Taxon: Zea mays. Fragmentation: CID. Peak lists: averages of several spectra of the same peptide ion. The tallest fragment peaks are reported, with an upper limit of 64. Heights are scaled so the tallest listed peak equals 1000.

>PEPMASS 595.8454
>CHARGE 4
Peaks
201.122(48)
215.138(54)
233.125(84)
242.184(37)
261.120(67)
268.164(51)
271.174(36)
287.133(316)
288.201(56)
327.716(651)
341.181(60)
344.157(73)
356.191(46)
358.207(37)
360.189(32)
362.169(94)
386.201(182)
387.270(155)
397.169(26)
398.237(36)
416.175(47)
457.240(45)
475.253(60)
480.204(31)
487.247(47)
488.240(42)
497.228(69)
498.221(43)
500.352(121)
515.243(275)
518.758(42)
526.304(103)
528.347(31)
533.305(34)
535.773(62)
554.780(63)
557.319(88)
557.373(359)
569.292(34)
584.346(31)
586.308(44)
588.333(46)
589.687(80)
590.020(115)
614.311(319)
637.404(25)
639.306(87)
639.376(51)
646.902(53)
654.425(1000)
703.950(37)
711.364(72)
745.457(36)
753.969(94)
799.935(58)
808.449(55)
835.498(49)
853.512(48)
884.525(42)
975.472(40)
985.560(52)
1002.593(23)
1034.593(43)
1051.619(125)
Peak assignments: 288.201 (y2), 387.270 (y3), 500.352 (y4), 557.373 (y5), 654.425 (y6), 327.716 (y6++), 853.512 (y8), 1051.619 (y10), 646.902 (y12++), 753.969 (y14++), 835.498 (y15++), 589.687 (y16+++), 287.133 (b3), 386.201 (b4), 515.243 (b5), 614.311 (b6), 711.364 (b7), 975.472 (b9), 799.935 (b15++), 271.174 (y2-NH3), 637.404 (y6-NH3), 1034.593 (y10-NH3), 745.457 (y14-NH3++), 497.228 (b5-H2O), 498.221 (b5-NH3), 358.207 (a4), 487.247 (a5), 586.308 (a6), 215.138 (internal TL), 233.125 (internal PY-CO), 242.184 (internal LK), 261.120 (internal PY), 268.164 (internal PGL), 344.157 (internal PYT-H2O), 360.189 (internal VPY), 362.169 (internal PYT), 398.237 (internal KPTA), 475.253 (internal PYTL), 588.333 (internal PYTLL), 590.020 (y16+++ isotope)
Peptide call: TGQVEVPYTLLKPTAQPGLVLR (almost certain, 99%)
Molecular formula: C109H182N28O31
Calculated mass: 2379.3526 Da
Share of listed intensity explained: 81%
Bonds covered: 16 of 21